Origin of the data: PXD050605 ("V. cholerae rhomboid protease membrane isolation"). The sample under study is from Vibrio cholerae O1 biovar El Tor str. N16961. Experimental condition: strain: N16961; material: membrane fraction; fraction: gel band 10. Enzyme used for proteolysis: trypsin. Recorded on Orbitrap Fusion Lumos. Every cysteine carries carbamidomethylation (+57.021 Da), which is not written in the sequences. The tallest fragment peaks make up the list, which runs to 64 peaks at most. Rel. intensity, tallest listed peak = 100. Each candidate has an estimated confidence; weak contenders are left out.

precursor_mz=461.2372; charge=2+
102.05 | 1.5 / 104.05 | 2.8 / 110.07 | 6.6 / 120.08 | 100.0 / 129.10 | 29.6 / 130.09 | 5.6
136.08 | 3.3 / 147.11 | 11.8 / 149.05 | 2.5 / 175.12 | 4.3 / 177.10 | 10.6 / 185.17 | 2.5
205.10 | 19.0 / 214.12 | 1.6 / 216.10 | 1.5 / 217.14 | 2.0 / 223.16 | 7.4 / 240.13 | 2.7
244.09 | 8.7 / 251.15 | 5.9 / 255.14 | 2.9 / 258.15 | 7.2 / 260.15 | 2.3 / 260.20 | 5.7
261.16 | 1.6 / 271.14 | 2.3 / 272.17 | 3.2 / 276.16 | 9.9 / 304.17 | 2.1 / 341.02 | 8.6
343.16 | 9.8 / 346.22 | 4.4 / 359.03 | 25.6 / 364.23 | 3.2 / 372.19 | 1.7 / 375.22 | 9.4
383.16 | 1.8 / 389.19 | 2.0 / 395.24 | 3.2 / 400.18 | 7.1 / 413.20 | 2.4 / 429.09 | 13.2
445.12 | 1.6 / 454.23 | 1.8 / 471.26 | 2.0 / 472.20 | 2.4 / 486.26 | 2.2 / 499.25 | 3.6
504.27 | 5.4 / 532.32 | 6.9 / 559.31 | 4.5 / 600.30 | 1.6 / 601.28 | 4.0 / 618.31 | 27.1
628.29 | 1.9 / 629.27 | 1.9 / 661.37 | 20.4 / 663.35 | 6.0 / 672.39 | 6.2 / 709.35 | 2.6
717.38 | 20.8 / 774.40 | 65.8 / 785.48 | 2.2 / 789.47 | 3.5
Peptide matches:
1. FGVNEVEK (confidence 99%)
Modifications: none
Calculated monoisotopic mass: 920.4603 Da
Explained intensity: 66%
Cleavages seen: 7 of 7
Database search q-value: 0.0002
Taxon: Vibrio cholerae
Peak labels: 102.05 Imm-E; 120.08 Imm-F; 129.10 y1-H2O; 130.09 y1-NH3; 147.11 y1; 177.10 a2; 205.10 b2; 214.12 internal VN; 216.10 internal NE-CO; 244.09 internal NE; 258.15 y2-H2O; 271.14 internal GVN; 276.16 y2; 304.17 b3; 343.16 internal VNE; 375.22 y3; 400.18 internal GVNE; 486.26 y4-H2O; 504.27 y4; 600.30 y5-H2O; 601.28 y5-NH3; 618.31 y5; 717.38 y6; 774.40 y7
Likely co-fragmented peptide: MKEFIPR, 2+, precursor 460.75. Ions: 175.12 y1; 272.17 y2; 389.19 b3; 532.32 y4; 661.37 y5; 789.47 y6